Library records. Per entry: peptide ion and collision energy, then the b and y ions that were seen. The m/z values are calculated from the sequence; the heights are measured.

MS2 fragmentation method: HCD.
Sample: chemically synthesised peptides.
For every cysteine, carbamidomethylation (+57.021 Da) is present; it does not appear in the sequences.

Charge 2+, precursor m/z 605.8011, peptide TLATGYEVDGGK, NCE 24
(147.1128,0.4) y1
(204.1343,0.5) y2
(215.1390,68.8) b2
(261.1557,4.8) y3
(286.1761,21.6) b3
(376.1827,4.2) y4
(384.1821,0.2) y7++
(387.2238,7.8) b4
(412.6929,0.5) y8++
(444.2453,1.7) b5
(463.2167,3.8) y9++
(475.2511,3.6) y5
(498.7353,8.7) y10++
(555.2773,2.6) y11++
(604.2937,7.5) y6
(607.3086,1.1) b6
(767.3570,9.7) y7
(824.3785,35.2) y8
(835.4196,0.4) b8
(925.4261,43.4) y9
(950.4465,0.6) b9
(996.4633,100.0) y10
(1007.4680,0.1) b10
(1109.5474,1.1) y11

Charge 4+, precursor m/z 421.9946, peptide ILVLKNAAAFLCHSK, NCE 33
(147.1128,34.7) y1
(227.1754,44.6) b2
(234.1448,29.6) y2
(266.1208,3.8) y4++
(322.6629,14.1) y5++
(326.2438,8.5) b3
(371.2037,50.8) y3
(396.1971,24.5) y6++
(416.2169,3.4) y11+++
(431.7156,11.2) y7++
(453.9116,2.2) y12+++
(467.2342,7.5) y8++
(502.7527,2.6) y9++
(531.2344,100.0) y4
(559.7742,9.3) y10++
(623.8217,26.1) y11++
(644.3185,89.7) y5
(680.3637,8.8) y12++
(729.8979,3.0) y13++
(791.3868,60.4) y6
(862.4240,48.8) y7
(933.4611,21.1) y8
(1004.4982,16.3) y9
(1118.5411,24.1) y10
(1246.6361,2.1) y11

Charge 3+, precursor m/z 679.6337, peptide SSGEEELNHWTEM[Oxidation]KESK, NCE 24
(147.1128,8.3) y1
(175.0713,41.4) b2
(232.0928,2.8) b3
(234.1448,15.1) y2
(361.1354,9.2) b4
(596.2768,8.0) y9++
(653.2982,11.5) y10++
(709.8403,13.4) y11++
(774.3616,19.4) y12++
(838.8829,35.0) y13++
(868.4081,9.5) y7
(902.3782,8.5) b15++
(903.4042,17.7) y14++
(931.9149,100.0) y15++
(975.4309,14.3) y16++

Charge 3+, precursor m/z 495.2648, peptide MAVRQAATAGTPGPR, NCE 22
(175.1190,0.8) y1
(203.0849,10.2) b2
(213.6266,30.6) y4++
(264.1505,5.7) y5++
(272.1717,1.2) y2
(292.6612,0.5) y6++
(293.6601,1.4) b5++
(302.1533,1.3) b3
(328.1797,0.9) y7++
(329.1787,14.9) b6++
(364.6972,17.7) b7++
(378.7036,8.3) y8++
(414.2221,1.0) y9++
(415.2211,29.5) b8++
(426.2459,100.0) y4
(450.7396,10.0) b9++
(458.2544,1.0) b4
(479.2504,21.4) b10++
(527.2936,14.0) y5
(529.7742,14.9) b11++
(578.3006,0.4) b12++
(584.3151,72.3) y6
(586.3130,3.7) b5
(591.8206,3.8) y12++
(641.3547,20.3) y13++
(655.3522,31.9) y7
(657.3501,12.2) b6
(676.8733,17.9) y14++
(728.3872,28.3) b7
(756.3999,25.1) y8
(827.4370,2.6) y9
(829.4349,14.3) b8
(898.4741,0.4) y10
(900.4720,5.4) b9
(957.4935,6.2) b10
(1058.5411,4.9) b11

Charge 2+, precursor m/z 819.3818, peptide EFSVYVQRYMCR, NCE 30
(175.1190,41.8) y1
(277.1183,14.8) b2
(335.1496,4.6) y2
(364.1503,19.8) b3
(463.2187,3.9) b4
(626.2820,4.6) b5
(629.2534,26.5) y4
(637.8102,5.2) y9++
(681.3263,14.8) y10++
(754.8605,100.0) y11++
(1009.5101,4.4) b8
(1303.6140,6.4) b10
(1463.6447,16.1) b11

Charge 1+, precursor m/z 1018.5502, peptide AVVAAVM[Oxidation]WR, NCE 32
(171.1128,7.6) b2
(175.1190,50.8) y1
(270.1812,11.9) b3
(341.2183,37.4) b4
(361.1983,24.9) y2
(412.2554,100.0) b5
(511.3239,34.5) b6

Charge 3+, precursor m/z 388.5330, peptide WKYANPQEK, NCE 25
(147.1128,5.4) y1
(251.1370,71.4) y4++
(275.1446,0.6) b4++
(276.1554,8.9) y2
(308.1585,0.9) y5++
(315.1815,2.9) b2
(332.1661,1.1) b5++
(380.6925,1.3) b6++
(404.2140,7.4) y3
(425.2087,1.1) y7++
(478.2449,3.6) b3
(489.2562,20.1) y8++
(501.2667,100.0) y4
(509.2431,0.6) b8++
(549.2820,15.9) b4
(615.3097,3.5) y5
(663.3250,3.3) b5
(686.3468,5.9) y6
(849.4101,5.0) y7